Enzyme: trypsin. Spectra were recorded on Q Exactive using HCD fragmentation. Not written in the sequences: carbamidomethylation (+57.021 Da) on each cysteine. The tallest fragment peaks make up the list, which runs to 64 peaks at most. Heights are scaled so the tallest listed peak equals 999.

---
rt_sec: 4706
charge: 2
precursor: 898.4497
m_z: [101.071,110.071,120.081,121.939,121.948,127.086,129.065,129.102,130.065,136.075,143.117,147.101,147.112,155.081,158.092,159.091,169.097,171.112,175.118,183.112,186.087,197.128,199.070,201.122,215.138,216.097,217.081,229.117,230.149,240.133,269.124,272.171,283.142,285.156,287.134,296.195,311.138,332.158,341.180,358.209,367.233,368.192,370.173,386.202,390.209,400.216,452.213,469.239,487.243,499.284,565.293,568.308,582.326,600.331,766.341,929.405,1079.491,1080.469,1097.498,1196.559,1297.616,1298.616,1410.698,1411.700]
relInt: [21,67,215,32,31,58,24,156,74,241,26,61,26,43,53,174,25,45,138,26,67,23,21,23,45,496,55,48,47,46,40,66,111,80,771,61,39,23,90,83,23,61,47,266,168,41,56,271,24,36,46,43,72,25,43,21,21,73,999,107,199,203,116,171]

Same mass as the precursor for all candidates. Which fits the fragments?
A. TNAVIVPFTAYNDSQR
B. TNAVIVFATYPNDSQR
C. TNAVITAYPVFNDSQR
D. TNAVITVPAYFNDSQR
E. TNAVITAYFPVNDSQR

TNAVITVPAYFNDSQR, candidate D.

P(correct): 99%
Peaks accounted for: 101.07 imm. Q, 120.08 imm. F, 136.08 imm. Y, 143.12 int(AV-CO), 158.09 y1-NH3, 169.10 int(PA), 171.11 int(AV), 175.12 y1, 183.11 int(TV-H2O), 186.09 int(NA), 197.13 int(VP), 199.07 b2-NH3, 201.12 int(TV), 215.14 int(IT), 216.10 b2, 269.12 b3-H2O, 283.14 int(YF-CO), 285.16 int(NAV), 287.13 b3, 311.14 int(YF), 332.16 int(PAY), 358.21 a4, 368.19 b4-H2O, 386.20 b4, 390.21 y3, 499.28 b5, 582.33 b6-H2O, 600.33 b6, 766.34 y6, 929.41 y7, 1079.49 y9-H2O, 1080.47 y9-NH3, 1097.50 y9, 1196.56 y10, 1297.62 y11, 1298.62 y11 13C, 1410.70 y12, 1411.70 y12 13C